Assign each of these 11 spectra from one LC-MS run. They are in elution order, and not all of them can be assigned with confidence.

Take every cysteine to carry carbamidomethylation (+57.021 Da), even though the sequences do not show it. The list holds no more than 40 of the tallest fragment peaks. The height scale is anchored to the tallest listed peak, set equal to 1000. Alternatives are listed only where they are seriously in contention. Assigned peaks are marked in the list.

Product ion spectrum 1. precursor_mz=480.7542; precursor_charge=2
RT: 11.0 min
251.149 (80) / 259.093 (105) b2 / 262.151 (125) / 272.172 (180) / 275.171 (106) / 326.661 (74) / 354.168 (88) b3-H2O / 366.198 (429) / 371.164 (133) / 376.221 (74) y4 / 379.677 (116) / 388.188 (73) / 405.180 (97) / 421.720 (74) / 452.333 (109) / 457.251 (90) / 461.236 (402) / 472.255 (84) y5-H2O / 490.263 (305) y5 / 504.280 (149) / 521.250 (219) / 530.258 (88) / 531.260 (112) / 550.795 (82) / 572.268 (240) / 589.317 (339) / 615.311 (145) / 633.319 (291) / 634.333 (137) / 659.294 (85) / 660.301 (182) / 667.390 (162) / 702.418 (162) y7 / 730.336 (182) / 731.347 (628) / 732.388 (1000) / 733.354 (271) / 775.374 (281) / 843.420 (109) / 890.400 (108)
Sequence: EELVNAASK [strong]
Mods: none
Formula: C40H69N11O16
Monoisotopic mass: 959.4924 Da
Error: +1.5 ppm
Explained intensity: 11%
Order taken from the database: L3-V4, A6-K9
Probably co-isolated: ADWQGEGAK [z=2] - 275.171 y3, 461.236 y5, 775.374 y7, 890.400 y8

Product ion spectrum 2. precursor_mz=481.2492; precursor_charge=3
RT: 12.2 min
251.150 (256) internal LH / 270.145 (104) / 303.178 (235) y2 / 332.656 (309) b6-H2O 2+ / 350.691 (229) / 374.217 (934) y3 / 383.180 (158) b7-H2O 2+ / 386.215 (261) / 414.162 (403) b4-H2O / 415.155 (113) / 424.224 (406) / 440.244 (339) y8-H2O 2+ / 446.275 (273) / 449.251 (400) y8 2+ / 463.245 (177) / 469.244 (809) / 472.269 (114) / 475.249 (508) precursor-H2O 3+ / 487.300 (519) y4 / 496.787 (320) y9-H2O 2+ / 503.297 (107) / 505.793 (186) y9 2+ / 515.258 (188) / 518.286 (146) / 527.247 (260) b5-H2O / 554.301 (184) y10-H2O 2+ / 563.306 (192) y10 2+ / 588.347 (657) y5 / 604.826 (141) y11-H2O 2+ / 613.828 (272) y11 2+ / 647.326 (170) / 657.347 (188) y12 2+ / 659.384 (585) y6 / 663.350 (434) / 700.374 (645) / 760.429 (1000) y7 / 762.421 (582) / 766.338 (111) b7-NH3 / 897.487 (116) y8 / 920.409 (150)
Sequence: QSTDLHTATLAQR [very strong]
Mods: none
Formula: C59H100N20O22
Monoisotopic mass: 1440.7321 Da
Error: -4.4 ppm
Explained intensity: 63%
Order taken from the database: Q12-R13
Probably co-isolated: LFGKEPNR [z=2] - 386.215 y3, 446.275 b4, 515.258 y4, 700.374 y6

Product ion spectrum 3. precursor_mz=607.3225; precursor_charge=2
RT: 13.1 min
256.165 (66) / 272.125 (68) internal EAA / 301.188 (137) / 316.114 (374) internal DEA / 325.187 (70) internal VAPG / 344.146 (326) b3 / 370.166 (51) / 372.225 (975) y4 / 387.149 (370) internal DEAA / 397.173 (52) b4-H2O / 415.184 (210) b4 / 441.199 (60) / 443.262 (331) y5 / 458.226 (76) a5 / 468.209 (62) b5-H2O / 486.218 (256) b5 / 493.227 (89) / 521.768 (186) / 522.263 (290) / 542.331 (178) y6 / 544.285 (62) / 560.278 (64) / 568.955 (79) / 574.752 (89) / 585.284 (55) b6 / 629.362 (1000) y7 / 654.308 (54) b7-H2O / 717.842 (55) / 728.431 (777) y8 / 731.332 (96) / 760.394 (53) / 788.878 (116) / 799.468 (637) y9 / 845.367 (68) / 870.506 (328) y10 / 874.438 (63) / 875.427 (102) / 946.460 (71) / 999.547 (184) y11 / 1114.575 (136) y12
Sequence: VDEAAVSVAPGAK [very strong]
Mods: none
Formula: C52H88N14O19
Monoisotopic mass: 1212.6350 Da
Error: -3.8 ppm
Explained intensity: 78%
Order taken from the database: P10-K13

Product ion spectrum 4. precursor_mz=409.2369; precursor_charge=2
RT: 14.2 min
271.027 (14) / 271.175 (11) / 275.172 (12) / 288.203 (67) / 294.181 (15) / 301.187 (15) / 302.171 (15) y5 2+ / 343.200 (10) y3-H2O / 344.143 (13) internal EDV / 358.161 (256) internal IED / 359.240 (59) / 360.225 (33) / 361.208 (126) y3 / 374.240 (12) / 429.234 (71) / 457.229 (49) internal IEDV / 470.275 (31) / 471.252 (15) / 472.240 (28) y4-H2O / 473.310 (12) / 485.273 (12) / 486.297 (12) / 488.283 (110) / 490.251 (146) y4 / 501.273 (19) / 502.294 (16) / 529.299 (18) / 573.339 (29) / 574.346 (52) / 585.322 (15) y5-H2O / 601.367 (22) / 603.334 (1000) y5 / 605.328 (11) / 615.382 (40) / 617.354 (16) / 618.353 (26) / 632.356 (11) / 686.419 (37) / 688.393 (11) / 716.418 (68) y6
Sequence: TIIEDVK [strong]
Mods: none
Formula: C36H64N8O13
Monoisotopic mass: 816.4593 Da
Error: -0.0 ppm
Explained intensity: 68%
Order taken from the database: D5-K7

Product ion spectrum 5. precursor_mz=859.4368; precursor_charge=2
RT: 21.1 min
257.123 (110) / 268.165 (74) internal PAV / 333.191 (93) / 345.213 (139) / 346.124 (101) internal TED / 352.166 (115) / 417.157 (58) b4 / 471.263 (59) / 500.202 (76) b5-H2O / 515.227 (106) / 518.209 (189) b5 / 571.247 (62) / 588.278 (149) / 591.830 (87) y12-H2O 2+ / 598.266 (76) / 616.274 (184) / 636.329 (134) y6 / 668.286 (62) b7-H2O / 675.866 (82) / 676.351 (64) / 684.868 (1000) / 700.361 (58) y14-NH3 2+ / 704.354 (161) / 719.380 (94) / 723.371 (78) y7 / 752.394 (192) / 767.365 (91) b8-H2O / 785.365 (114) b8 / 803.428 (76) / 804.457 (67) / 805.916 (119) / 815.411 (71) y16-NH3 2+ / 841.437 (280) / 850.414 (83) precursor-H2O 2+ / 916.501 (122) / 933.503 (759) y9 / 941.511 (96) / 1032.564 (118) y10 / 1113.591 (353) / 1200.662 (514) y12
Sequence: ATEDTPAVPLSPYAASK [strong]
Mods: none
Formula: C76H120N18O27
Monoisotopic mass: 1716.8570 Da
Error: +1.2 ppm
Explained intensity: 41%
Order taken from the database: A1-D4, P6-A7, P9-L10, P12-K17

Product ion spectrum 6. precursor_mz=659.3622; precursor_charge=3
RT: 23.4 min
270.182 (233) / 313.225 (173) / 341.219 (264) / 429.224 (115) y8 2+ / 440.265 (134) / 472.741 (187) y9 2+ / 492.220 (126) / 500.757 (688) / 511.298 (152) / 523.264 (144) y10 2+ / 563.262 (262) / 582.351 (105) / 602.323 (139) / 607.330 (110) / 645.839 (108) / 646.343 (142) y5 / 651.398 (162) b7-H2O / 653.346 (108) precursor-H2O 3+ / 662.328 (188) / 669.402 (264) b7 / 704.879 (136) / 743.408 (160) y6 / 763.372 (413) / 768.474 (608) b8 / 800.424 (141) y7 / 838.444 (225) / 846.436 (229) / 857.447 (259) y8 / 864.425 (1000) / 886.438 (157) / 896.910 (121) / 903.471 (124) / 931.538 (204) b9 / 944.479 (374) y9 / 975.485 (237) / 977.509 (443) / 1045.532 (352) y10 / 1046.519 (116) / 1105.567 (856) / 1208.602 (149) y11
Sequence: RGLALASVYTSGGPDDLKR [strong]
Mods: none
Formula: C85H142N26O28
Monoisotopic mass: 1975.0487 Da
Error: +8.1 ppm
Explained intensity: 33%
Order taken from the database: R1-S7, D15-R19

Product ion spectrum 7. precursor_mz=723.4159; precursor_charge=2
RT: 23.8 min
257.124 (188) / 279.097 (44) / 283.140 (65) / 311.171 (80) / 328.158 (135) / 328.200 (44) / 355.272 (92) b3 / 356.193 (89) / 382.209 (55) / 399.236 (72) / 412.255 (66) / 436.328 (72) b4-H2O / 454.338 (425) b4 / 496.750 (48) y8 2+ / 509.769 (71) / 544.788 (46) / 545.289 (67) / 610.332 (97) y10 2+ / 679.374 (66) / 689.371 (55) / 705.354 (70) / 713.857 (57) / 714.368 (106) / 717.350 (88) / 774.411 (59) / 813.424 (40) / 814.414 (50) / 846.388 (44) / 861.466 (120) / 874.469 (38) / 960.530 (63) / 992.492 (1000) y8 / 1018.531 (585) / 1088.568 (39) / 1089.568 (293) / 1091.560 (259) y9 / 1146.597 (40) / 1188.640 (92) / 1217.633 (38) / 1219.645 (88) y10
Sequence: LLKVPVEEYVEK [strong]
Mods: none
Formula: C68H112N14O20
Monoisotopic mass: 1444.8177 Da
Error: -0.3 ppm
Explained intensity: 41%
Order taken from the database: P5-K12
Probably co-isolated: DIADAVTAAGVEVSK [z=2] - 861.466 y9, 960.530 y10, 1146.597 y12, 1217.633 y13

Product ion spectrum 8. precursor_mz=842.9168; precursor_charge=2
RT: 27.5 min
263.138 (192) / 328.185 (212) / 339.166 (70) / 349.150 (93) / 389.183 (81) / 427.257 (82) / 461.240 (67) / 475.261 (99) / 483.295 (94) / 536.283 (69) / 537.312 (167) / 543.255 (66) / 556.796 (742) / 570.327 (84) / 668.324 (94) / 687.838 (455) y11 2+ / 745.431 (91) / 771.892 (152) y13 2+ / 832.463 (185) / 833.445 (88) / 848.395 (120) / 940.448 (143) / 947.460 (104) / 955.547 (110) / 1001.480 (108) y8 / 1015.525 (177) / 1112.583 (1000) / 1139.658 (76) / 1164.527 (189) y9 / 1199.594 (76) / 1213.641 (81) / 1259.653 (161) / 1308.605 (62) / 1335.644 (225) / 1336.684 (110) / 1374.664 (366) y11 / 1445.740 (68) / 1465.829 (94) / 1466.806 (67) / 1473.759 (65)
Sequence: AAPAPLYNSFTDVYR [strong]
Mods: none
Formula: C78H113N19O23
Monoisotopic mass: 1683.8257 Da
Error: -3.9 ppm
Explained intensity: 19%
Order taken from the database: P3-A4, P5-L6, N8-R15
Probably co-isolated: VLDVFPPYQQPQVR [z=2] - 328.185 b3, 427.257 b4, 1015.525 y8, 1112.583 y9, 1259.653 y10, 1473.759 y12

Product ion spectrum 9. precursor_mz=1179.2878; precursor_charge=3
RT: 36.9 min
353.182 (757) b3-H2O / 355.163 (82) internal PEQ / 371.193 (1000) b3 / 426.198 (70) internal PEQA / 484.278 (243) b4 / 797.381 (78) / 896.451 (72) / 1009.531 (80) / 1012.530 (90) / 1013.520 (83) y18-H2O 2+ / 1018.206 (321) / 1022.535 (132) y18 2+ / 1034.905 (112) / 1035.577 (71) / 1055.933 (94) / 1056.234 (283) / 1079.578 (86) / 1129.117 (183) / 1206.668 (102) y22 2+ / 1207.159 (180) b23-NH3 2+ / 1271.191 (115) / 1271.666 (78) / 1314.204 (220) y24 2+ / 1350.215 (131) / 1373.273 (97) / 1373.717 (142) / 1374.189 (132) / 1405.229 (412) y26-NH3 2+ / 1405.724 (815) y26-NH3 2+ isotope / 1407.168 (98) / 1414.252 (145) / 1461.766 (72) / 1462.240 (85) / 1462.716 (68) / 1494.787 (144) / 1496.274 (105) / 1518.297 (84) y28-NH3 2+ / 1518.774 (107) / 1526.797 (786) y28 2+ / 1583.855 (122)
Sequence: ELQLPEQASQGVVLGALLTTRPQVM[Oxidation]ECLVDPK [weak]

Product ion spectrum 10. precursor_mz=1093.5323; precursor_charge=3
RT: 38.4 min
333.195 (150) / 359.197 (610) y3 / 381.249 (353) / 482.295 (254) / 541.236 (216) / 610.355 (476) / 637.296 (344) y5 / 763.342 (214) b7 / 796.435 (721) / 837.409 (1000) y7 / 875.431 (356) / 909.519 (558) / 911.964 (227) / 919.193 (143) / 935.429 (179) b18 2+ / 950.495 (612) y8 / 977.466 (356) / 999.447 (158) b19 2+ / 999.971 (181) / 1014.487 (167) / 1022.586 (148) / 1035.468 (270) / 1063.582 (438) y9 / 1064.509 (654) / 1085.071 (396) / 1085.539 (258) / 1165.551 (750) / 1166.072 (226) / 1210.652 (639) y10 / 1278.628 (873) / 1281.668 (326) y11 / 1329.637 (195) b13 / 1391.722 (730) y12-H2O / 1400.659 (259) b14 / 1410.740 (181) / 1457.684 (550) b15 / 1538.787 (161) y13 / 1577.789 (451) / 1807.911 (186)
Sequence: IEGNPDHPVNQGAAGPWEQAFLLSLYDPSR [strong]
Mods: none
Formula: C147H216N40O46
Monoisotopic mass: 3277.5792 Da
Error: -1.3 ppm
Explained intensity: 43%
Order taken from the database: I1-H7, P8-A13, P16-W17, S24-L25, Y26-D27, P28-R30

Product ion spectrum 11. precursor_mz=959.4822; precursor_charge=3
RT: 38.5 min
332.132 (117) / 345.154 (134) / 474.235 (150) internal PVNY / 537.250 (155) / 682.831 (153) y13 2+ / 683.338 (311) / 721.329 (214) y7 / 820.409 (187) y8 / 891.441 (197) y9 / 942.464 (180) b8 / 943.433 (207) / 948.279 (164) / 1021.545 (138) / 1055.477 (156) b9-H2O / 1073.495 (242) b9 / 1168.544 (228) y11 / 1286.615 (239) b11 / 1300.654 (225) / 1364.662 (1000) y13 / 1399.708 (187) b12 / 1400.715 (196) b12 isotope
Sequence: SLQQQEDLMVNLLPVNYAVAADM[Oxidation]AAR [strong]
Mods: oxidation on M23
Formula: C123H202N34O41S2
Monoisotopic mass: 2875.4208 Da
Error: +1.4 ppm
Explained intensity: 70%
Order taken from the database: S1-L8, V10-N11, P14-V15, N16-Y17, A20-R26

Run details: Organism of origin: Myxococcus xanthus. Recorded for this sample: material: cells; treatment: biotin 100 µM and cephalexin 35 µg/ml; time: 4 h; medium: 1% CTT liquid medium; extract: streptavidin enrichment of biotinylated proteins, on-bead tryptic digest. Peptides were generated by digestion with trypsin. Spectra from Orbitrap Exploris 480, fragmentation method HCD.